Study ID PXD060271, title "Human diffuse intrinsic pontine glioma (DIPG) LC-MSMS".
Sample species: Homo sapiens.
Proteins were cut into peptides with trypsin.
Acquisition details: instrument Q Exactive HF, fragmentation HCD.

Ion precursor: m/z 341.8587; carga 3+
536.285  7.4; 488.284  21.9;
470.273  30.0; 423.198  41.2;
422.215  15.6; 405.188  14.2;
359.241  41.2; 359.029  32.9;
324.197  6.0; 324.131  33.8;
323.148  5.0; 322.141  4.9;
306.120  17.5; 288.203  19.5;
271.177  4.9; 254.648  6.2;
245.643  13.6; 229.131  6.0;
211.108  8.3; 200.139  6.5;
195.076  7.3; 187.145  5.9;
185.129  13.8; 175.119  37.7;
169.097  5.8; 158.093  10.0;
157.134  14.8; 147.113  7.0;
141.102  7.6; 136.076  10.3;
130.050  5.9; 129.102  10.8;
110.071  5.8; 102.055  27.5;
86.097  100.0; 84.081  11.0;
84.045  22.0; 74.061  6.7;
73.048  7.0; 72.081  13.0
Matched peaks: {"175.119": "y1", "288.203": "y2", "359.241": "y3", "488.284": "y4", "324.131": "b2", "423.198": "b3", "536.285": "b4", "158.093": "y1-17", "271.177": "y2-17", "470.273": "y4-18", "306.120": "b2-18", "405.188": "b3-18", "102.055": "a1", "157.134": "AL-28 internal", "185.129": "AL internal", "72.081": "imm. V", "84.045": "imm. E-18", "86.097": "imm. L/I", "110.071": "imm. H"}
Ranked matches:
1) EH[+57.0215]VIEALR: tentative
2) [+57.0215]-EHVIEALR: speculative
3) E[+57.0215]HVIEALR: speculative
Neutral mass: 1022.554 Da